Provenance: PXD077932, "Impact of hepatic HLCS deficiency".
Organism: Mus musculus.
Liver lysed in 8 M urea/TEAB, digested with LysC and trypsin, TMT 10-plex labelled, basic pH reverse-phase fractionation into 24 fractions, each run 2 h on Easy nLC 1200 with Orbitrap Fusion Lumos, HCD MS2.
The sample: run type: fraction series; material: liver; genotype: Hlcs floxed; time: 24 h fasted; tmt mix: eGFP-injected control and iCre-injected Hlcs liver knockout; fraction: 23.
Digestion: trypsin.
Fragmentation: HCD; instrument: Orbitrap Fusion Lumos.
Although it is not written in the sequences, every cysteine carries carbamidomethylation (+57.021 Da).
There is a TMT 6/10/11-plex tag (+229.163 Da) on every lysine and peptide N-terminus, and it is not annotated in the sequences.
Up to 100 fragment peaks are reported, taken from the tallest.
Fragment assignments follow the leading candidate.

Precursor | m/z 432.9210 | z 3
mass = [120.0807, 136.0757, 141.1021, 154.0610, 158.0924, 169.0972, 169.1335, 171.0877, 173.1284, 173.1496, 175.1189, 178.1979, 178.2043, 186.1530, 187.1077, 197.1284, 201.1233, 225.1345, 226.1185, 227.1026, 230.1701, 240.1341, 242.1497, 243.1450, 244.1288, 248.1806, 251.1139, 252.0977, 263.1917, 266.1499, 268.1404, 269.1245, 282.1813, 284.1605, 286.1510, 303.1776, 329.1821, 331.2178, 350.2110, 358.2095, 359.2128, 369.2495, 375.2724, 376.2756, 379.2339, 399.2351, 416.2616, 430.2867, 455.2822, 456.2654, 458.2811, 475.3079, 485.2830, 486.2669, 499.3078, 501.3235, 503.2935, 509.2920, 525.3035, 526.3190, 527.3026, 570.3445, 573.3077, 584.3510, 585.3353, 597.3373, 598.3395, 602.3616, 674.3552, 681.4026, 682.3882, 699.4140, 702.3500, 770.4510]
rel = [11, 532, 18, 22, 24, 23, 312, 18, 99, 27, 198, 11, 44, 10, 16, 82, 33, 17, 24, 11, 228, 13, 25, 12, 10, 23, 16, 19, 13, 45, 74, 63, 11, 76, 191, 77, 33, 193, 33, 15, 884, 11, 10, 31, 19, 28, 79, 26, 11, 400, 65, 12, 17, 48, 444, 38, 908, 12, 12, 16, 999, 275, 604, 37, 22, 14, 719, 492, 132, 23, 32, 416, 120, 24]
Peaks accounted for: 175.1189 is y1 +R | 303.1776 is y2 +Q | 416.2616 is y3 +I | 503.2935 is y4 +S | 602.3616 is y5 +V | 699.4140 is y6 +P | 350.2110 is y6^2 | 770.4510 is y7 +A | 359.2128 is b1 +E | 456.2654 is b2 +P | 527.3026 is b3 +A | 598.3395 is b4 +A | 158.0924 is y1-NH3 | 286.1510 is y2-NH3 | 399.2351 is y3-NH3 | 485.2830 is y4-H2O | 486.2669 is y4-NH3 | 243.1450 is y4-H2O^2 | 584.3510 is y5-H2O | 585.3353 is y5-NH3 | 681.4026 is y6-H2O | 682.3882 is y6-NH3 | 509.2920 is b3-H2O | 331.2178 is a1 | 499.3078 is a3 | 570.3445 is a4 | 141.1021 is internal PA-CO | 169.0972 is internal PA | 169.1335 is internal PV-CO | 173.1284 is internal SI-CO | 187.1077 is internal VS | 197.1284 is internal PV | 201.1233 is internal SI | 240.1341 is internal PAA | 242.1497 is internal IQ | 266.1499 is internal PVS-H2O | 284.1605 is internal PVS | 329.1821 is internal SIQ | 525.3035 is internal PVSIQ | 230.1701 is intact tag
Sequence: EPAAPVSIQR (confidence 99%)
Elemental formula: C54[13C]4H98N15[15N]O17
Calculated monoisotopic mass: 1295.7400 Da
Intensity explained: 79%
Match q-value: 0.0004
Source protein: LIM and SH3 domain protein 1 (Lasp1, Q61792)
Observed mass: 1295.741 Da